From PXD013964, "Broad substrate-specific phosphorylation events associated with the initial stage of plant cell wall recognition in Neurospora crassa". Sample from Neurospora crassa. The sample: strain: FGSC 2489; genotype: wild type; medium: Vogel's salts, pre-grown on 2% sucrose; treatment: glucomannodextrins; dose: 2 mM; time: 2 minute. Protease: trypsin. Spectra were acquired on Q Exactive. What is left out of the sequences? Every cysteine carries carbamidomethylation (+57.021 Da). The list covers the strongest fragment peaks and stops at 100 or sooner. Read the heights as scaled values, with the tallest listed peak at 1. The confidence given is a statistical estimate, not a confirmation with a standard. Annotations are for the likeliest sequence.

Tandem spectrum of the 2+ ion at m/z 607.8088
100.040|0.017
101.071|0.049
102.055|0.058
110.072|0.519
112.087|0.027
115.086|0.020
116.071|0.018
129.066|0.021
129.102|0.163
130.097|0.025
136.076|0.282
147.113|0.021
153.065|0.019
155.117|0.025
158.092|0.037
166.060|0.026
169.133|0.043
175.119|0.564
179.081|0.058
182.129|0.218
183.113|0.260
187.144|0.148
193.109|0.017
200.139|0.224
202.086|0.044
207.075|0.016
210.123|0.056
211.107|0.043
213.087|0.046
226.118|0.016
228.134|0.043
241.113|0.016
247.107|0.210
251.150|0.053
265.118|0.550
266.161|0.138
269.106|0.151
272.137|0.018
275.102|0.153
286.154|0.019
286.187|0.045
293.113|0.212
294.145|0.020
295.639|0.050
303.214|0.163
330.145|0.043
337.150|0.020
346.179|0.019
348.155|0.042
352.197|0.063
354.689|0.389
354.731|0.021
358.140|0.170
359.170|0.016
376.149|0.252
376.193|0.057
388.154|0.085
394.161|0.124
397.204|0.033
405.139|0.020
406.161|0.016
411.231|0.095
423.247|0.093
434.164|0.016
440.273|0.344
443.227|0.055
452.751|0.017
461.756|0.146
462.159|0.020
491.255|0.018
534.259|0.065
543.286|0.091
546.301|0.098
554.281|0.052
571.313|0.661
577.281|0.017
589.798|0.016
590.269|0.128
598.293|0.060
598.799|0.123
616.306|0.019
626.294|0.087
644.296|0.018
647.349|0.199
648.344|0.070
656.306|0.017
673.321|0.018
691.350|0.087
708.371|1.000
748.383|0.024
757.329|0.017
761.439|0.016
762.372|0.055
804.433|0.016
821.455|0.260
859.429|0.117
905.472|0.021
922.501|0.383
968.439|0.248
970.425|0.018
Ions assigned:
ion	m/z
y1	175.119
y2	303.214
y3	440.273
y4	571.313
y5	708.371
y5(2+)	354.689
y6	821.455
y6(2+)	411.231
y7	922.501
y7(2+)	461.756
y8(2+)	543.286
b2	293.113
b3	394.161
y1-NH3	158.092
y2-NH3	286.187
y3-NH3	423.247
y4-NH3	554.281
y5-NH3	691.350
y5-NH3(2+)	346.179
y6-NH3	804.433
y7-NH3	905.472
y7-H2O(2+)	452.751
b2-H2O	275.102
b3-H2O	376.149
b5-H2O	626.294
b6-H2O	757.329
a1	102.055
a2	265.118
precursor-H2O(2+)	598.799
int. HM-CO	241.113
int. IH	251.150
int. HK	266.161
int. HM	269.106
int. TIH	352.197
int. MHK	397.204
int. HMHK	534.259
Imm-H	110.072
Imm-R-NH3	112.087
Imm-Y	136.076
Best match: EYTIHMHKR - high, 99%
PTMs: none
Calculated mass: 1213.6026 Da
Error: +0.4 ppm
Protein: 60s ribosomal protein (NCU08344, Q7RW15)
Residues the ladder does not order: none